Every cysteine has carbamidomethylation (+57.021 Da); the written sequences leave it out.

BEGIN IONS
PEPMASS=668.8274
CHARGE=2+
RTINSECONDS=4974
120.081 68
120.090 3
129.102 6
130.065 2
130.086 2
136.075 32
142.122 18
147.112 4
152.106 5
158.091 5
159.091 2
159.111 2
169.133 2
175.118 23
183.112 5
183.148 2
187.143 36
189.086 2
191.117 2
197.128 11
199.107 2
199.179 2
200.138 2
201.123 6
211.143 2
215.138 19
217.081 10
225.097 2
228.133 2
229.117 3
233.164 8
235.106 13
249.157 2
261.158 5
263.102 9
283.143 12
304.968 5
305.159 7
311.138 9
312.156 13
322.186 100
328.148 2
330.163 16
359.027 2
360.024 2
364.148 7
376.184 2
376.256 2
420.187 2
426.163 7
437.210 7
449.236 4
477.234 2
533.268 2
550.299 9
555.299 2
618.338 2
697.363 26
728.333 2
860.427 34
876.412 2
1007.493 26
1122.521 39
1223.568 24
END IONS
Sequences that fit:
  ITDFYFLDFR [99%]
Modifications: none
Share of listed intensity explained: 88%
Bond coverage: 9 of 9
Neutral mass: 1335.640 Da
Annotated peaks: 120.081 -> imm(F); 136.075 -> imm(Y); 158.091 -> y1-NH3; 175.118 -> y1; 187.143 -> a2; 189.086 -> TD-CO internal; 197.128 -> b2-H2O; 201.123 -> LD-CO internal; 215.138 -> b2; 217.081 -> TD internal; 229.117 -> LD internal; 233.164 -> FL-CO internal; 235.106 -> DF-CO internal; 261.158 -> FL internal; 263.102 -> DF internal; 283.143 -> FY-CO internal; 305.159 -> y2-NH3; 311.138 -> FY internal; 312.156 -> b3-H2O; 322.186 -> y2; 330.163 -> b3; 364.148 -> TDF internal; 376.184 -> FLD internal; 420.187 -> y3-NH3; 426.163 -> DFY internal; 437.210 -> y3; 449.236 -> a4; 477.234 -> b4; 533.268 -> y4-NH3; 550.299 -> y4; 697.363 -> y5; 860.427 -> y6; 1007.493 -> y7; 1122.521 -> y8; 1223.568 -> y9

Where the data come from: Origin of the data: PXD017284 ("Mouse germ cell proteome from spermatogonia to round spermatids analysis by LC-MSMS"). Sample from Mus musculus. Recorded for this sample: material: male germ cells; fraction: fraction 4. Digested with trypsin. Tandem mass spectra were obtained on Q Exactive HF by means of HCD fragmentation.